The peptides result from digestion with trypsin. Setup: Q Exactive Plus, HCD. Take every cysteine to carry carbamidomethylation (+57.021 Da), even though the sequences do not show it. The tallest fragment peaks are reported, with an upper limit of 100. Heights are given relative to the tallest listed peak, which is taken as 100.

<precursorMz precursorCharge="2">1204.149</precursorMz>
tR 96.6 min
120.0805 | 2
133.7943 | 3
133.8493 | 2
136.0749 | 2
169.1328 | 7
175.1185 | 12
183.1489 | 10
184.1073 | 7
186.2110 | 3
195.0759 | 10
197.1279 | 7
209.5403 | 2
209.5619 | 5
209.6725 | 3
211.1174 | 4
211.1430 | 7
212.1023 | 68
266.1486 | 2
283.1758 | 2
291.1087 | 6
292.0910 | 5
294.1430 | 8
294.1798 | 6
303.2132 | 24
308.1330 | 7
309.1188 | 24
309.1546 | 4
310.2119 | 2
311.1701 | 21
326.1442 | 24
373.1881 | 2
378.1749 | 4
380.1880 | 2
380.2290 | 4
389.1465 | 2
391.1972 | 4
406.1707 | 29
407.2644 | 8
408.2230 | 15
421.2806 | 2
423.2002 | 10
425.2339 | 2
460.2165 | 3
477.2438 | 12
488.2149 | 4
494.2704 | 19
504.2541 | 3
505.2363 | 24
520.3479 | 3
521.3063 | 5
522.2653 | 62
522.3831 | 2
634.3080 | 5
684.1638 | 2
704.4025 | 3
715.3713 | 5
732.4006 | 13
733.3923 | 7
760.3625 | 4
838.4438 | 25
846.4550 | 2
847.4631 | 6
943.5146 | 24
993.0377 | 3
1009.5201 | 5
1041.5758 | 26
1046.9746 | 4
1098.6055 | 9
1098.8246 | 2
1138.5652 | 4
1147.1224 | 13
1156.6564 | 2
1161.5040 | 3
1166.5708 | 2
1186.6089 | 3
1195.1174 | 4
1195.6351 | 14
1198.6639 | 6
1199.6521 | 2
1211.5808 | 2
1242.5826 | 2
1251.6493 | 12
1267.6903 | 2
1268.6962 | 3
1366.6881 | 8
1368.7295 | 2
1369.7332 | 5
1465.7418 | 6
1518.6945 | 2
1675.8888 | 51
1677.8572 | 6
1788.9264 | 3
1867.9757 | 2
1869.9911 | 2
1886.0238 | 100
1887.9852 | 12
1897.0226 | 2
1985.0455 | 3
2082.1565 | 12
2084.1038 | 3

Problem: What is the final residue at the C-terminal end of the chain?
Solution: It is arginine (R).

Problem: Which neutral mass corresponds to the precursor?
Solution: 2406.283 Da. Working: subtract the proton mass 1.00728 from the m/z, then multiply by 2.

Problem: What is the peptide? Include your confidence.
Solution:
  NPNPVPIPLVDIEYLVESDKR (confidence 0.99)

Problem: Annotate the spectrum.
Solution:
175.1185: y1
303.2132: y2
634.3080: y5
733.3923: y6
846.4550: y7
1009.5201: y8
1138.5652: y9
1251.6493: y10
1366.6881: y11
1465.7418: y12
1675.8888: y14
838.4438: y14++
1886.0238: y16
943.5146: y16++
993.0377: y17++
2082.1565: y18
1041.5758: y18++
1098.6055: y19++
1147.1224: y20++
212.1023: b2
326.1442: b3
423.2002: b4
522.2653: b5
732.4006: b7
1156.6564: b11
195.0759: b2-NH3
308.1330: b3-H2O
309.1188: b3-NH3
406.1707: b4-NH3
504.2541: b5-H2O
505.2363: b5-NH3
715.3713: b7-NH3
184.1073: a2
494.2704: a5
704.4025: a7
1195.6351: precursor-NH3++
169.1328: internal PV-CO
183.1489: internal PI-CO
197.1279: internal PV
211.1430: internal PI
294.1798: internal PVP
309.1546: internal PNP
310.2119: internal VPI
311.1701: internal NPV
407.2644: internal PVPI
408.2230: internal PNPV
421.2806: internal PIPL
520.3479: internal PIPLV
136.0749: immonium Y

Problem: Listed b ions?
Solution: b2, b3, b4, b5, b7 and b11.

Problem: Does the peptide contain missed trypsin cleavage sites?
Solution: 1 missed: after K20.